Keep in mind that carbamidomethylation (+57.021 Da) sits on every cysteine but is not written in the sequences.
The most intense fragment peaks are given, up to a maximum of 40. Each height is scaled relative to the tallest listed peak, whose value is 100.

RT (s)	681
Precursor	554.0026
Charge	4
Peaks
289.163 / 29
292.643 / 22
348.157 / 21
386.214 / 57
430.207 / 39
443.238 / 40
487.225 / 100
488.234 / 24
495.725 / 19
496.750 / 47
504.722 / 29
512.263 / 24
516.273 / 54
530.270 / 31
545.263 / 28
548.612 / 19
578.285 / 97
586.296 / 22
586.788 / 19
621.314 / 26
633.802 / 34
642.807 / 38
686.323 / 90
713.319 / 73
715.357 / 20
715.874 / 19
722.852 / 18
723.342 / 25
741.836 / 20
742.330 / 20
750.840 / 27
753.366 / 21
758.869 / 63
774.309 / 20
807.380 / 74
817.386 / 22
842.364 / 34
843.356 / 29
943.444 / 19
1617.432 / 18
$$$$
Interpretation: GRTDGPEESEYGKGGYSGPGGR
Reliability: very high
Theoretical neutral mass: 2211.9781 Da
Intensity explained: 66%
Bond coverage: 13 of 21
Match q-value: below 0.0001
Protein: Outer membrane protein beta-barrel domain-containing protein (MXAN_5686, Q1D0J9)
Species: Myxococcus xanthus
Measured neutral mass: 2211.981 Da
Stretches of unproven order: G1-D4, G12-K13, G14-Y16, G20-R22
Peak annotations:
b5: 487.225
y12++: 578.285
y14++: 686.323
y9: 807.380
b7: 713.319
y4: 386.214
y11++: 496.750
y5: 443.238
b4: 430.207
y13++: 642.807
b8: 842.364
y13-H2O++: 633.802
y6: 530.270
y3: 289.163
y15++: 750.840
y6-H2O: 512.263
y11-NH3++: 488.234
b6++: 292.643
b7-H2O++: 348.157
y15-NH3++: 742.330
y15-H2O++: 741.836

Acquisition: Sample from Myxococcus xanthus DK 1622. The study asks how the phosphorylated single-domain response regulator EpsW activates exopolysaccharide biosynthesis in Myxococcus xanthus. It compares whole-cell proteomes of an epsW deletion mutant and wild type, and uses MiniTurbo proximity labelling (mTurbo-EpsW versus an sfGFP-mTurbo control) in wild type, difE and difD difG mutant backgrounds to find EpsW interaction partners. Conditions of this sample: strain: DK1622 background; material: cells. Enzyme: trypsin. Precursors were fragmented using HCD; instrument: Orbitrap Exploris 480.